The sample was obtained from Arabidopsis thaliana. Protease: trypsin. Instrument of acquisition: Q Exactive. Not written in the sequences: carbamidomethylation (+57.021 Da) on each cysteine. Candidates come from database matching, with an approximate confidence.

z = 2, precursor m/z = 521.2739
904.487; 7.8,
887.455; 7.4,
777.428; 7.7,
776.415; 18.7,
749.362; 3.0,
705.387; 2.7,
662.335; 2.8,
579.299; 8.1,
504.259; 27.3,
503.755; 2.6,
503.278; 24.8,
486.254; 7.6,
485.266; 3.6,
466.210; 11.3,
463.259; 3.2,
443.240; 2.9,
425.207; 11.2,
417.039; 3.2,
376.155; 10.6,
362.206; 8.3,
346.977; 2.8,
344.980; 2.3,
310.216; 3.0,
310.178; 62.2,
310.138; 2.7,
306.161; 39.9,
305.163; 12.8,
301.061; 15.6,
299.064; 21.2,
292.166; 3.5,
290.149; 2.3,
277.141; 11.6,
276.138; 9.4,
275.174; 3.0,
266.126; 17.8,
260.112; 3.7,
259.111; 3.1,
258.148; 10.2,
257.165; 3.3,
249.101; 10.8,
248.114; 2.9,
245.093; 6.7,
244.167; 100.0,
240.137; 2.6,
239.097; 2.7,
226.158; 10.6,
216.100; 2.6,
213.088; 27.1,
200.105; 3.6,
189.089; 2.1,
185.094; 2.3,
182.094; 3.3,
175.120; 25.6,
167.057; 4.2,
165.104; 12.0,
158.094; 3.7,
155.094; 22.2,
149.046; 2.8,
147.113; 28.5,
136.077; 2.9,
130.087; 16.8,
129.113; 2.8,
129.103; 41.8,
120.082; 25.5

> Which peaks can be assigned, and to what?
147.11 y_1, 275.17 y_2, 362.21 y_3, 463.26 y_4, 705.39 y_6, 776.42 y_7, 904.49 y_8, 266.13 b_2, 466.21 b_4, 579.30 b_5, 290.15 b_5²⁺, 129.10 y_1-H2O, 130.09 y_1-NH3, 257.17 y_2-H2O, 258.15 y_2-NH3, 887.46 y_8-NH3, 248.11 b_2-H2O, 249.10 b_2-NH3, 662.34 b_6-H2O, 749.36 b_7-H2O

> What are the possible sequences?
{"HQAELTSQK": "99%"}